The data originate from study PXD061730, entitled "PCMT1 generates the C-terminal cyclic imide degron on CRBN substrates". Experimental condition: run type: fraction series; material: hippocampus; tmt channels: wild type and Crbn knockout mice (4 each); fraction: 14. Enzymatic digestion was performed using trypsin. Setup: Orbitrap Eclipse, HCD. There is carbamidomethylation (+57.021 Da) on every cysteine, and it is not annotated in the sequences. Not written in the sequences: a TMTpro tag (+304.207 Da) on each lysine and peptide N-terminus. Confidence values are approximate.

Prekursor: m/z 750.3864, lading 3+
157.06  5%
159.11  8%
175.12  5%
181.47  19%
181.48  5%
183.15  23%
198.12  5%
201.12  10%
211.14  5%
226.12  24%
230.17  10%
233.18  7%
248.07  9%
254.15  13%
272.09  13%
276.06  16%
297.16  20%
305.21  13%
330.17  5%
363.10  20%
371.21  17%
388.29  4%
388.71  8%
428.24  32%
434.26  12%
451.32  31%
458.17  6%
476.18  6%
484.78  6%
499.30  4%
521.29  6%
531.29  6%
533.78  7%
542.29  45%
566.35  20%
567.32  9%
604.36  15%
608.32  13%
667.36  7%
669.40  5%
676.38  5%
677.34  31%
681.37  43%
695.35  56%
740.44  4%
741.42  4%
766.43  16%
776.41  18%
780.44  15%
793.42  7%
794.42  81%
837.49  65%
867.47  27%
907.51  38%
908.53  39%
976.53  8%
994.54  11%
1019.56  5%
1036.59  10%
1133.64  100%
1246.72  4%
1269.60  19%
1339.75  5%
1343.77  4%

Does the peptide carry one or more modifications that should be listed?
Negative.

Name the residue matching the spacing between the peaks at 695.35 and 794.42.
They sit 99.07 apart, and that matches valine (V) (residue mass 99.07).

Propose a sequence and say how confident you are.
ESSSVLSCDISVDDK 99%

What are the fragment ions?
794.42 is b5, 695.35 is b4, 681.37 is y3, 907.51 is b6, 677.34 is b4-H2O, 451.32 is y1, 867.47 is y5, 363.10 is int(SCD), 566.35 is y2, 1269.60 is b9, 776.41 is b5-H2O, 766.43 is a5, 780.44 is y4, 305.21 is cleaved tag, 608.32 is b3, 434.26 is b1, 994.54 is b7, 976.53 is b7-H2O, 667.36 is a4, 521.29 is b2, 476.18 is int(LSCD)

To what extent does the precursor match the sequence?
The deviation from the calculated m/z of 750.3869 is -0.7 ppm.